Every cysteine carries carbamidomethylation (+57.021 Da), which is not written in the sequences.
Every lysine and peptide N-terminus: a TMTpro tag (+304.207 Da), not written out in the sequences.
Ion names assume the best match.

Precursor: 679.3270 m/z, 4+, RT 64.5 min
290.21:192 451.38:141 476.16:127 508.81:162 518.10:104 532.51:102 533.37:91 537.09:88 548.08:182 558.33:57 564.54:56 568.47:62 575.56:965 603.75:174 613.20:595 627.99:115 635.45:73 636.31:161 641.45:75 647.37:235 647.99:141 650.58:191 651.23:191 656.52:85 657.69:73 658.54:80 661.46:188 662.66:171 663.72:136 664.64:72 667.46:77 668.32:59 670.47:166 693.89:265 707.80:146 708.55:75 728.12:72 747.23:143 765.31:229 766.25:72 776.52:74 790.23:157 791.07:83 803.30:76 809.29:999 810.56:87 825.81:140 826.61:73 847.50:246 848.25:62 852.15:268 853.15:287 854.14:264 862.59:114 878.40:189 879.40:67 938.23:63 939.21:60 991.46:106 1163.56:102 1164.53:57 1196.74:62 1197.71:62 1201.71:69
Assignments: b15+++ 809.29 | b9+++ 575.56 | b10+++ 613.20 | b12+++ 693.89 | y6 765.31 | y2 290.21 | y7 878.40 | b4++ 548.08 | y5 636.31 | y6-H2O or b13+++ 747.23 | y4 476.16 | b5++ 627.99 | b9++ 862.59 | y8 991.46 | y10 1163.56 | b8+++ 537.09 | b7++ 776.52 | y6 M+1 766.25 | y15+++ 728.12 | y7 M+1 879.40 | y10 M+1 1164.53
Rank 1: IN(+0.98)KECCHGDLLECADDR, 95%
Chemical formula: C98[13C]14H182N28[15N]4O39S3 | Monoisotopic mass: 2713.2755 Da | Precursor error: +1.2 ppm | From protein: Albumin (Alb, P02770) | Species: Rattus norvegicus | Precursor neutral mass: 2713.279 Da | Residues the ladder does not order: I1-N2, K3-E4, C6-H7, A14-D15, D16-R17

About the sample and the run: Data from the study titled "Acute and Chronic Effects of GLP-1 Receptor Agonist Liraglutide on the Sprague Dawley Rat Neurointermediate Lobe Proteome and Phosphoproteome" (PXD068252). Biological source: Rattus norvegicus. Trypsin digestion, TMTpro 16-plex labelling, high pH reversed-phase fractionation (20 fractions), optional TiO2/FeNTA phosphopeptide enrichment, nano-LC-MS/MS on Orbitrap Fusion Lumos. The sample: material: neurointermediate lobe of pituitary; strain: Sprague Dawley; fraction: 12. Enzymatic digestion was performed using trypsin. Spectra were acquired by CID fragmentation; the instrument was Orbitrap Fusion Lumos. Low-resolution MS/MS; allow 0.5 m/z on fragment masses.